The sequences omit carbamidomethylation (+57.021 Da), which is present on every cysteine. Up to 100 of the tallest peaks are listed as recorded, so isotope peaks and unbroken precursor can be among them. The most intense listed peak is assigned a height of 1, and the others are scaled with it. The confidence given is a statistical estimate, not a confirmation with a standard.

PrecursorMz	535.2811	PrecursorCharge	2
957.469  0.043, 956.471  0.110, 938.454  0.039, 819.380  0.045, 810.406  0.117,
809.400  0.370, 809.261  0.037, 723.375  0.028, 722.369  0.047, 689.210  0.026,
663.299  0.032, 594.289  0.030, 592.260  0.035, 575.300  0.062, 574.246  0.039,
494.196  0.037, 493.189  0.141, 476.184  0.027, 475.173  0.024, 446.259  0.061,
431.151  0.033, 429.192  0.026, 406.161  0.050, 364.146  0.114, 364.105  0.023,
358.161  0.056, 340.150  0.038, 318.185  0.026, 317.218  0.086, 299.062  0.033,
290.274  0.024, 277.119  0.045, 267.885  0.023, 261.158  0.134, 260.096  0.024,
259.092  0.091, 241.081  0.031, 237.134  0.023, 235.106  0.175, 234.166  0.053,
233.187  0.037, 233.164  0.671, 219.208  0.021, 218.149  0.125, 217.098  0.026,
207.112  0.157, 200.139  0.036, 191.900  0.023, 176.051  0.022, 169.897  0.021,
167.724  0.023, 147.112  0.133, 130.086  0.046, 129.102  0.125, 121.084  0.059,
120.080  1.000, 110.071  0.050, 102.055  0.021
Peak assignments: Imm-E 102.055; Imm-F 120.080; Imm-F 13C 121.084; y1-H2O+ 129.102; y1-NH3+ 130.086; y1+ 147.112; y2-H2O+ 200.139; internal FS-CO 207.112; internal FS-H2O 217.098; y2+ 218.149; a2+ 233.164; a2+ 13C 234.166; internal FS 235.106; internal EE-H2O 241.081; internal EE 259.092; internal EE 13C 260.096; b2+ 261.158; internal FE 277.119; y3+ 317.218; internal EEV-H2O 340.150; internal EEV 358.161; internal SFE 364.146; internal FEE 406.161; y4+ 446.259; internal SFEE 493.189; internal SFEE 13C 494.196; y5+ 575.300; y6+ 722.369; y6+ 13C 723.375; y7+ 809.400; y7+ 13C 810.406; y8-H2O+ 938.454; y8+ 956.471; y8+ 13C 957.469
Candidate: IFSFEEVAK
Estimated confidence: firm
Formula: C51H76N10O15; Bonds covered: 8 of 8; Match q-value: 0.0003; Protein: Cyb5 protein (DASC09_026650, A0AAV5QLD2); Position in protein: 6-14; Measured neutral mass: 1068.548 Da; Order not fixed by the main ion series: none

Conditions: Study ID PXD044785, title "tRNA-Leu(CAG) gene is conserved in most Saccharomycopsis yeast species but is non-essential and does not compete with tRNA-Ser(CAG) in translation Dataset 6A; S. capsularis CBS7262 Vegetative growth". Organism of origin: Saccharomycopsis capsularis. Conditions of this sample: strain: CBS7262; material: cells; time: vegetative growth, 3 days; medium: YPD agar. Proteolysis was carried out with trypsin. The mass spectrometer used was Q Exactive, with HCD as the fragmentation method.